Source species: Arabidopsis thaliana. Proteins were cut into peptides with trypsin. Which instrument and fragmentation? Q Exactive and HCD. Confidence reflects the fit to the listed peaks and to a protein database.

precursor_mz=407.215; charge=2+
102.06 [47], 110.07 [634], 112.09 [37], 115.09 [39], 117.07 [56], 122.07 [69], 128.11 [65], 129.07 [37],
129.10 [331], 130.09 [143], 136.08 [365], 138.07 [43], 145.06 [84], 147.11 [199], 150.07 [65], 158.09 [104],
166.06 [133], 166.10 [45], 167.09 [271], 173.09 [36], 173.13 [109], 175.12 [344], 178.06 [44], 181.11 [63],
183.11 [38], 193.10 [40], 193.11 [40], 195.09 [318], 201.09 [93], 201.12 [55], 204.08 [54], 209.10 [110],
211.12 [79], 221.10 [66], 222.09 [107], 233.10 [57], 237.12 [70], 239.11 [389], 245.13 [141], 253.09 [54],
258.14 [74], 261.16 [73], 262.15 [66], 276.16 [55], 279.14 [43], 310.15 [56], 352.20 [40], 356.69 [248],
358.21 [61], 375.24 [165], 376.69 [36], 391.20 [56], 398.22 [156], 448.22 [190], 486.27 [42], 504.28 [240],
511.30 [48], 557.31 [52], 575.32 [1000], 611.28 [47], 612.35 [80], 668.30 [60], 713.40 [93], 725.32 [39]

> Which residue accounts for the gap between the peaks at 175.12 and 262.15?
That is a gap of 87.03, so it matches serine (S) (residue mass 87.03).

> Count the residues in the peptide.
Peptide length = 7 residues.

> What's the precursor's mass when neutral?
812.415 Da. Working: subtract the proton mass 1.00728 from the m/z, then multiply by 2.

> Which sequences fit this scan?
THAEISR (near certain)

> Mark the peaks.
y1 175.12; y2 262.15; y3 375.24; y4 504.28; y5 575.32; y6^2 356.69; b2 239.11; b3 310.15; y1-17 158.09; y2-17 245.13; y3-17 358.21; y4-18 486.27; y5-18 557.31; b2-18 221.10; a2 211.12; int(AE-28) 173.09; int(HA-28) 181.11; int(AE) 201.09; int(HA) 209.10; imm(E) 102.06; imm(H) 110.07; imm(R-17) 112.09
Further peaks fit a co-eluting peptide: VTTLHGGK/2 at m/z 406.74, with y1 147.11; b2 201.12; y3 261.16; y4 398.22; y5 511.30; y7 713.40